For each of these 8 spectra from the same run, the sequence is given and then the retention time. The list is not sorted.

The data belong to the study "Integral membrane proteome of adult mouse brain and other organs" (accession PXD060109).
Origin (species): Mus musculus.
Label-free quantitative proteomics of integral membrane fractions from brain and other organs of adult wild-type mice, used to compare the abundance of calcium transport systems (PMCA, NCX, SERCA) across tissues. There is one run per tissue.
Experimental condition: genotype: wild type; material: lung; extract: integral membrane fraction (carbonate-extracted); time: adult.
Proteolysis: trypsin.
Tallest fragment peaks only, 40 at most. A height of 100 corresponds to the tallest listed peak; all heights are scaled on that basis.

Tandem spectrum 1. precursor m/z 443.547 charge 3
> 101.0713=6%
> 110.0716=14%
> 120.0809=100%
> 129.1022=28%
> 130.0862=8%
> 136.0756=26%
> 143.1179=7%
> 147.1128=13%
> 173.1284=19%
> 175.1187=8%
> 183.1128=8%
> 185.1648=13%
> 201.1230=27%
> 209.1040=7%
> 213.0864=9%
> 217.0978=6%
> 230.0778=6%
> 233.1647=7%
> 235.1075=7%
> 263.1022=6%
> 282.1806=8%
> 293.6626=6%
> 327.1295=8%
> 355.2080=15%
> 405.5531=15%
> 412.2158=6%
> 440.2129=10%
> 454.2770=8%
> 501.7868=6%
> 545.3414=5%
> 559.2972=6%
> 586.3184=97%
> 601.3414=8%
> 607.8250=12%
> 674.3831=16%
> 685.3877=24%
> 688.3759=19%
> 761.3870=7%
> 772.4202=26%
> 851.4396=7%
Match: FDNTYSFVHAK - high
Peak labels: 110.07 immonium H; 120.08 immonium F; 129.10 y1-H2O; 130.09 y1-NH3; 136.08 immonium Y; 147.11 y1; 201.12 y2-NH3; 209.10 int(HA); 230.08 int(DN); 235.11 a2; 263.10 b2; 355.21 y3; 454.28 y4; 601.34 y5; 688.38 y6; 851.44 y7
Retention time: 68.4 min

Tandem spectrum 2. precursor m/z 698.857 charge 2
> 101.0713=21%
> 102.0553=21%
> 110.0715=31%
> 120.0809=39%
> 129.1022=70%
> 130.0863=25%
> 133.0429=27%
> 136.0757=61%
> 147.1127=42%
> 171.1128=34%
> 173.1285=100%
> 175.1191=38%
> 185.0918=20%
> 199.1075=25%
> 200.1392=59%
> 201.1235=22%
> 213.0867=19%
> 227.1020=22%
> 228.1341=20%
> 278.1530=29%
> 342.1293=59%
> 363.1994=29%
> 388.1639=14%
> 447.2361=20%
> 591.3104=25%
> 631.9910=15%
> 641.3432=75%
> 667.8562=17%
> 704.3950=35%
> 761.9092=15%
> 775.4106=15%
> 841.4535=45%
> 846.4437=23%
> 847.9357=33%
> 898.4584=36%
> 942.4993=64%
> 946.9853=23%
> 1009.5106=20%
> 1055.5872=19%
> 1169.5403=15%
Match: DPEITHLIDSTR - high
Peak labels: 102.06 immonium E; 110.07 immonium H; 175.12 y1; 185.09 a2; 213.09 b2; 342.13 b3; 363.20 y3; 591.31 y5; 641.34 y11^2; 704.40 y6; 841.45 y7; 942.50 y8; 1055.59 y9
Retention time: 89.8 min

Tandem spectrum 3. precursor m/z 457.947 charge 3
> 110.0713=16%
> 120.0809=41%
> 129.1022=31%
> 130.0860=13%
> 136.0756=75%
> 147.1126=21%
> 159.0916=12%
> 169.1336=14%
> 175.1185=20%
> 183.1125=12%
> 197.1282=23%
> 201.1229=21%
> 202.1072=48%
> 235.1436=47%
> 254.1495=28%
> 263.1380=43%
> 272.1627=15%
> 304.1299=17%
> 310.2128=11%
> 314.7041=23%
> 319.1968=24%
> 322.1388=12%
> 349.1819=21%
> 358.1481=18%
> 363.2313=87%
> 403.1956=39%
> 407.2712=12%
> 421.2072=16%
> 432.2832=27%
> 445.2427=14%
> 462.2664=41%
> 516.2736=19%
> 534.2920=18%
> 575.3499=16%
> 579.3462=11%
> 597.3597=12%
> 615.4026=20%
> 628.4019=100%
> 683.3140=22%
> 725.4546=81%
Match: YVISAIPPVLTAK - high
Peak labels: 129.10 y1-H2O; 130.09 y1-NH3; 136.08 immonium Y; 147.11 y1; 169.13 int(PV-CO); 197.13 int(PV); 201.12 y2-NH3; 235.14 a2; 254.15 int(ISA-H2O); 263.14 b2; 272.16 int(ISA); 310.21 int(PVL); 314.70 y6^2; 319.20 y3; 363.23 y7^2; 432.28 y4; 445.24 b4-H2O; 534.29 b5; 579.35 int(PPVLTA); 628.40 y6; 725.45 y7
Likely interfering peptide: HGYPIDLLLSSR, charge 3, m/z 457.59; its peaks: 175.12 y1; 349.18 y3; 358.15 b3; 462.27 y4; 575.35 y5; 683.31 b6
Retention time: 111.5 min

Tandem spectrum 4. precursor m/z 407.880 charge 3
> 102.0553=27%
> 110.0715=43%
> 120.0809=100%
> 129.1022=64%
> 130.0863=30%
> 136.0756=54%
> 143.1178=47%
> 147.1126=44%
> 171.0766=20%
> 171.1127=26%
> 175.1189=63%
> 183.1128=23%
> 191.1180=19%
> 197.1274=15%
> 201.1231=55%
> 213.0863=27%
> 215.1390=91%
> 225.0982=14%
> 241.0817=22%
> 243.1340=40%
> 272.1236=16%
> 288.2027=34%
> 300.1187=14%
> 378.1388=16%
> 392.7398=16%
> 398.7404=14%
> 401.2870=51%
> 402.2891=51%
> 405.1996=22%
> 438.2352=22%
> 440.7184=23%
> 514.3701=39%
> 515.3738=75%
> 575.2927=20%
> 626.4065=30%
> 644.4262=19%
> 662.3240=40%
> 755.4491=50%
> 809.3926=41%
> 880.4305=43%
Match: LEVAFSHYQK - high
Peak labels: 102.06 immonium E; 110.07 immonium H; 120.08 immonium F; 129.10 y1-H2O; 130.09 y1-NH3; 136.08 immonium Y; 143.12 int(VA-CO); 147.11 y1; 171.11 int(VA); 215.14 a2; 225.10 int(SH); 243.13 b2; 405.20 y6^2; 438.24 y3; 440.72 y7^2; 575.29 y4; 662.32 y5; 809.39 y6; 880.43 y7
Retention time: 63.6 min

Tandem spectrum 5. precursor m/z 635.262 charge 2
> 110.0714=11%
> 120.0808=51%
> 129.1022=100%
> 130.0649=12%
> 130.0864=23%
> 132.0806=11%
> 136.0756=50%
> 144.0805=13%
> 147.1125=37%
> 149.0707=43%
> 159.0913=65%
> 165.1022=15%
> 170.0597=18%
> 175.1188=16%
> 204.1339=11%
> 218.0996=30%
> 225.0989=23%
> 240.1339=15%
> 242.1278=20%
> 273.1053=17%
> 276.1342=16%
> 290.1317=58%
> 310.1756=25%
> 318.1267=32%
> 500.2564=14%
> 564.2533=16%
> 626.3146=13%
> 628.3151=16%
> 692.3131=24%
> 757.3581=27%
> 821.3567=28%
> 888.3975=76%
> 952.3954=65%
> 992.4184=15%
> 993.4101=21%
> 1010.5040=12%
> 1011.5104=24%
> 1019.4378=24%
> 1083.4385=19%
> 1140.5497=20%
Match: WMMEQQM(+15.99)NR - high
Peak labels: 159.09 immonium W; 175.12 y1; 290.13 a2; 318.13 b2; 500.26 y4-CH4SO; 564.25 y4; 628.32 y5-CH4SO; 692.31 y5; 757.36 y6-CH4SO; 821.36 y6; 888.40 y7-CH4SO; 952.40 y7; 1019.44 y8-CH4SO; 1083.44 y8
Retention time: 58.2 min

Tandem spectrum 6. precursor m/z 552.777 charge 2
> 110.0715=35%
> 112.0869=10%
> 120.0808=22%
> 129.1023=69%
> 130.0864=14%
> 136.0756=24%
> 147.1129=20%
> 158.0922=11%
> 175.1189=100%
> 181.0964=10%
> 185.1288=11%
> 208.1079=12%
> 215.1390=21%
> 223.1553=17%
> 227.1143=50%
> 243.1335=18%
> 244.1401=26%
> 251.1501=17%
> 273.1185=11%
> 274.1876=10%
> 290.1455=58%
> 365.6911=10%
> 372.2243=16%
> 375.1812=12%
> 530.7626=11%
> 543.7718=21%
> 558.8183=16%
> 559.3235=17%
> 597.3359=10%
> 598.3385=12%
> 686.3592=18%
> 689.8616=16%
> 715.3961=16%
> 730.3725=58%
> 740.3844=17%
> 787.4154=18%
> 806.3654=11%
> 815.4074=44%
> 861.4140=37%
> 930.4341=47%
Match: SRMPTLEDR - high
Peak labels: 112.09 immonium R-NH3; 158.09 y1-NH3; 175.12 y1; 215.14 int(TL); 227.11 b2-NH3; 243.13 int(LE); 244.14 b2; 273.12 y2-NH3; 290.15 y2; 365.69 y6^2; 375.18 b3; 543.77 precursor-H2O^2; 686.36 b6; 730.37 y6; 787.42 a7; 815.41 b7; 861.41 y7; 930.43 b8
Retention time: 47.6 min

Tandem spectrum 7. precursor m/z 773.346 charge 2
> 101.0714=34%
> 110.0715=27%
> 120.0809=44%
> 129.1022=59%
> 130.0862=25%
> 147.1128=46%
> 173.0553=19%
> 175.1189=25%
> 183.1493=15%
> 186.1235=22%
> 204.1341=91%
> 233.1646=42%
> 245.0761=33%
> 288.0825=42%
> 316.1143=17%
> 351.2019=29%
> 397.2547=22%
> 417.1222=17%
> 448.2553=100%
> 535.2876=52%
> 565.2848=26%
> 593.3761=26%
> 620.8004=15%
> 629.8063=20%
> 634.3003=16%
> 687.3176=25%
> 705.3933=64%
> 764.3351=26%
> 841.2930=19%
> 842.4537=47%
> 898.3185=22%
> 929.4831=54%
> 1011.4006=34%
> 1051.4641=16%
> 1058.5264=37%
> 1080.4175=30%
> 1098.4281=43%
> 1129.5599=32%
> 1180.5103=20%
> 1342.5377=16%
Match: GDDEAESHGLSPFGK - high
Peak labels: 110.07 immonium H; 120.08 immonium F; 129.10 y1-H2O; 130.09 y1-NH3; 147.11 y1; 173.06 b2; 186.12 y2-H2O; 204.13 y2; 245.08 int(DE); 288.08 b3; 316.11 int(DEA); 351.20 y3; 417.12 b4; 448.26 y4; 535.29 y5; 565.28 y11^2; 620.80 y12-H2O^2; 629.81 y12^2; 687.32 y13^2; 705.39 y7; 764.34 precursor-H2O^2; 841.29 b8; 842.45 y8; 898.32 b9; 929.48 y9; 1011.40 b10; 1058.53 y10; 1080.42 b11-H2O; 1098.43 b11; 1129.56 y11
Retention time: 66.1 min

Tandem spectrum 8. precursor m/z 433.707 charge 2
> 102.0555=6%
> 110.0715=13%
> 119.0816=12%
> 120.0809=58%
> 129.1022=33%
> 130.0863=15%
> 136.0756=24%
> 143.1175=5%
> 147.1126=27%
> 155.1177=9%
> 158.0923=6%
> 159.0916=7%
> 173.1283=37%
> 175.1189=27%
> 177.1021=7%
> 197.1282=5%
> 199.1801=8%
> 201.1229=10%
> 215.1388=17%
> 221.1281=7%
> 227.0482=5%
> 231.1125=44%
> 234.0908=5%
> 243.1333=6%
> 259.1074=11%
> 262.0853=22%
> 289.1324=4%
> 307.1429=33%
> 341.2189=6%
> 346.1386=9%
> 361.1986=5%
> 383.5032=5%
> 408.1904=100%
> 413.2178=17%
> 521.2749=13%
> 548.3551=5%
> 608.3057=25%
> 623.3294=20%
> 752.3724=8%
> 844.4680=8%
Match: (-17.03)-QFSITC(+57.02)K - high
Peak labels: 120.08 immonium F; 129.10 y1-H2O; 130.09 y1-NH3; 147.11 y1; 173.13 int(SI-CO); 197.13 int(IT-H2O); 201.12 int(SI); 215.14 int(IT); 231.11 a2; 234.09 int(TC(+57.02)-CO); 259.11 b2; 262.09 int(TC(+57.02)); 289.13 y2-H2O; 307.14 y2; 346.14 b3; 408.19 y3; 521.27 y4; 608.31 y5
Retention time: 79.3 min